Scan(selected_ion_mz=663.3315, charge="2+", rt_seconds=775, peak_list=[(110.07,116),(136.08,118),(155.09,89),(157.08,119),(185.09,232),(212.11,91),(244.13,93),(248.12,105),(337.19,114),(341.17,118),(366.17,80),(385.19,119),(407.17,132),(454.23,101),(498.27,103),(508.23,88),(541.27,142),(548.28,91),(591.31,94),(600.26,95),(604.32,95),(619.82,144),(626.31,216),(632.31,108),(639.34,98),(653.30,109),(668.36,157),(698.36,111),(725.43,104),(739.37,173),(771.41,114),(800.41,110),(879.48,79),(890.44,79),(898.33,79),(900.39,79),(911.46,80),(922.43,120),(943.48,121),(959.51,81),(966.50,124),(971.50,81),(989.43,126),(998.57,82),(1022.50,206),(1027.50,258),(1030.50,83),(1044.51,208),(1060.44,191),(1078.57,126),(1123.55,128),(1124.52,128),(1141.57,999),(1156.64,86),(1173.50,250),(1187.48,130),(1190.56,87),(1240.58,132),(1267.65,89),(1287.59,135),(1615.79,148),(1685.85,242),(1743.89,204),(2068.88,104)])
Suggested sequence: SPPTATCVALHQT, firm
Mods: none; Calculated monoisotopic mass: 1324.6445 Da; Matched intensity: 38%; Bonds covered: 10 of 12; Order not fixed by the main ion series: V8-A9, Q12-T13
Peak identities:
1141.57	y11
1027.50	y10-17
185.09	b2
1044.51	y10
739.37	b8-18
668.36	y6
619.82	y12^2+
1123.55	y11-18
1124.52	y11-17
1078.57	b11
943.48	y9
385.19	y3
110.07	imm. H
771.41	y7
248.12	y2
498.27	y4
454.23	b5

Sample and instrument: The biological source of the sample is Homo sapiens. Sample conditions: run type: fraction series; strain: IHW09052; material: HLA-homozygous B lymphoblastoid cells; medium: RPMI with 15% fetal bovine serum and sodium pyruvate; extract: HLA-DQ-bound peptides (SPVL3 antibody affinity eluate); fraction: RP-HPLC fraction 18. Enzyme field: none; sample not digested. Acquisition was done on TripleTOF 5600.